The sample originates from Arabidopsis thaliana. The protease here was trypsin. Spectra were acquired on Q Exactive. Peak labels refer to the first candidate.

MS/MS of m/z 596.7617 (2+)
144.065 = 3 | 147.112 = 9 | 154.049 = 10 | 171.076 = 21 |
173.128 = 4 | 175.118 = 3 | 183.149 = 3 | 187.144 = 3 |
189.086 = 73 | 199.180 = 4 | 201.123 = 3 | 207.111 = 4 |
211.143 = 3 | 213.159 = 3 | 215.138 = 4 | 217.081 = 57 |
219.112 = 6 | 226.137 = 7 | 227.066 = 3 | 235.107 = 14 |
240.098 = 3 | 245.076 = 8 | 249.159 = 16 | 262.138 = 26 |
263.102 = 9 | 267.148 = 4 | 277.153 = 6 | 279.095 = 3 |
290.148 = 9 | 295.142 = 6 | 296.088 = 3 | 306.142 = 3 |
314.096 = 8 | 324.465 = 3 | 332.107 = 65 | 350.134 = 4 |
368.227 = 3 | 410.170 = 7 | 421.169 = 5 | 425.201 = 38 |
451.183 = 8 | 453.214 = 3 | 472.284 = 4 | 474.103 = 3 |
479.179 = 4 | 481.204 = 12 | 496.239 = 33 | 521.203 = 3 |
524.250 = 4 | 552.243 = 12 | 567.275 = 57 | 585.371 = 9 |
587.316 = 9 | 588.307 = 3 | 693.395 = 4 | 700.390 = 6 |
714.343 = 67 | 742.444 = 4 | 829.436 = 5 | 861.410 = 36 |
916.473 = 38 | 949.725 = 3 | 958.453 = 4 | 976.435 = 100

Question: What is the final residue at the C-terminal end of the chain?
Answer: Lysine (K)

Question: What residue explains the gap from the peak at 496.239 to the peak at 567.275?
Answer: The observed gap, 71.036, agrees with the residue mass of alanine (A), 71.037.

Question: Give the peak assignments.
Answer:
| m/z | ion |
|---|---|
| 147.112 | y1 |
| 262.138 | y2 |
| 425.201 | y3 |
| 496.239 | y4 |
| 567.275 | y5 |
| 714.343 | y6 |
| 861.410 | y7 |
| 976.435 | y8 |
| 217.081 | b2 |
| 332.107 | b3 |
| 479.179 | b4 |
| 314.096 | b3-H2O |
| 189.086 | a2 |
| 451.183 | a4 |
| 207.111 | int AY-CO |
| 219.112 | int FA |
| 227.066 | int ED-H2O |
| 235.107 | int AY |
| 245.076 | int ED |
| 263.102 | int DF |
| 267.148 | int FF-CO |
| 279.095 | int YD |
| 290.148 | int FAA |
| 295.142 | int FF |
| 306.142 | int AAY |
| 350.134 | int AYD |
| 410.170 | int DFF |
| 421.169 | int AAYD |
| 453.214 | int FAAY |
| 481.204 | int DFFA |

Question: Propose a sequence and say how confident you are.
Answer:
1) SEDFFAAYDK: firm, 99%

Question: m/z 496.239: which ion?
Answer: m/z 496.239 corresponds to y4, i.e. the last 4 residues (AYDK), charge 1+.

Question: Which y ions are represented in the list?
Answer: y1, y2, y3, y4, y5, y6, y7 and y8.

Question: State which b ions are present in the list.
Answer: b2, b3 and b4.

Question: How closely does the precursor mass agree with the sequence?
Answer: The theoretical m/z is 596.7615, which gives an error of +0.4 ppm.